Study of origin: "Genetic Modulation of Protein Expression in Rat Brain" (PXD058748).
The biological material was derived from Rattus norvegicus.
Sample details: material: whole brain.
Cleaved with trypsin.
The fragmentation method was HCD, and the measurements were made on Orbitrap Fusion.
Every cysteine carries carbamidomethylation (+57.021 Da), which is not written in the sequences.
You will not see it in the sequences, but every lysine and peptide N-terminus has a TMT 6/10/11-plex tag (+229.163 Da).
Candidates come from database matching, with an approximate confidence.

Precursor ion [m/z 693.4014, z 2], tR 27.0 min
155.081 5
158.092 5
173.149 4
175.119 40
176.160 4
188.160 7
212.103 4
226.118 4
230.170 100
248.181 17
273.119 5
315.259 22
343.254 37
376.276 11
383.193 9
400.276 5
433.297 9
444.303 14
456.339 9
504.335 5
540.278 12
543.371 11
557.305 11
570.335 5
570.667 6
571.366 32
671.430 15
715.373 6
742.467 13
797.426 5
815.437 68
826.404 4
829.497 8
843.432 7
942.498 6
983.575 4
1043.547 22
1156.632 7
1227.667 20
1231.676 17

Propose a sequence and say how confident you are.
ITVQASPGLDR
Estimated probability: 0.99

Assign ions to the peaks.
175.119 = y(1); 557.305 = y(5); 715.373 = y(7); 843.432 = y(8); 942.498 = y(9); 1043.547 = y(10); 343.254 = b(1); 444.303 = b(2); 543.371 = b(3); 671.430 = b(4); 742.467 = b(5); 829.497 = b(6); 983.575 = b(8); 158.092 = y(1)-NH3; 273.119 = y(2)-NH3; 540.278 = y(5)-NH3; 826.404 = y(8)-NH3; 315.259 = a(1); 155.081 = int. PG; 383.193 = int. PGLD; 230.170 = tag ion

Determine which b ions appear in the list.
b1, b2, b3, b4, b5, b6 and b8.

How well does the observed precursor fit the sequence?
From the calculated m/z, 693.4011, an error of +0.4 ppm follows.

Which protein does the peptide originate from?
Mitogen-activated protein kinase kinase kinase 11 (Map3k11, Q66HA1), residues 503 to 513.

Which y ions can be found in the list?
y1, y5, y7, y8, y9 and y10.